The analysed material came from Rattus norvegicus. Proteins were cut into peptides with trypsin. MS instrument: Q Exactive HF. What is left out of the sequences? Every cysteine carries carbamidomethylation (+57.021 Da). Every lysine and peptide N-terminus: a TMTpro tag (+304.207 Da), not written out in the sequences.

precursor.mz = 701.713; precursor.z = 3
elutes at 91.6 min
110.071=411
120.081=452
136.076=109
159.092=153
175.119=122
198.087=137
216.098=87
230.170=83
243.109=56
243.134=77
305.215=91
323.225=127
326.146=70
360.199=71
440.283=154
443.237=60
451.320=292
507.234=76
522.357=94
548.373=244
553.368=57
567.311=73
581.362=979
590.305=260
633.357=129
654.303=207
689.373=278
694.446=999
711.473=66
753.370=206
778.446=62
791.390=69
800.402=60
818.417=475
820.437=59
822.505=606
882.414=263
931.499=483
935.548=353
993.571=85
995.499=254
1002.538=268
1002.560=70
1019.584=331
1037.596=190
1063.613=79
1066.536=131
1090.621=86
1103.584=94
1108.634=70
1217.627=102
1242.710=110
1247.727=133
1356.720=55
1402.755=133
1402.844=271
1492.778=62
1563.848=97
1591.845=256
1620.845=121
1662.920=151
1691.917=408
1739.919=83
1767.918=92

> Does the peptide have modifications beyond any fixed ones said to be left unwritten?
Yes, record oxidation on M12.

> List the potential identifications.
YLLQNTALEVFM(+15.99)ANR [99%]

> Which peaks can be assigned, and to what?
{"Imm-F": 120.081, "Imm-Y": 136.076, "y1": 175.119, "internal NT-H2O": 198.087, "internal NT": 216.098, "internal QN": 243.109, "internal LE": 243.134, "intact tag": 305.215, "y3": 360.199, "a1": 440.283, "y4-CH4SO": 443.237, "y4": 507.234, "a2": 553.368, "b2": 581.362, "y5-CH4SO": 590.305, "y5": 654.303, "y6-CH4SO": 689.373, "b3": 694.446, "y6": 753.370, "y7-CH4SO": 818.417, "b4": 822.505, "y7": 882.414, "y8-CH4SO": 931.499, "y8": 995.499, "y9-CH4SO": 1002.538, "b6-H2O": 1019.584, "b6": 1037.596, "y9": 1066.536, "b7-H2O": 1090.621, "y10-CH4SO": 1103.584, "b7": 1108.634, "y11-CH4SO": 1217.627}

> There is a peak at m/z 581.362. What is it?
m/z 581.362 is assigned as b2, that is, the first 2 residues (YL), charge 1+.

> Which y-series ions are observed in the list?
y1, y3, y4, y5, y6, y7, y8 and y9.

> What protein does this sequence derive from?
Neurobeachin (Nbea, A0A8I6AP41), residues 2209 to 2223.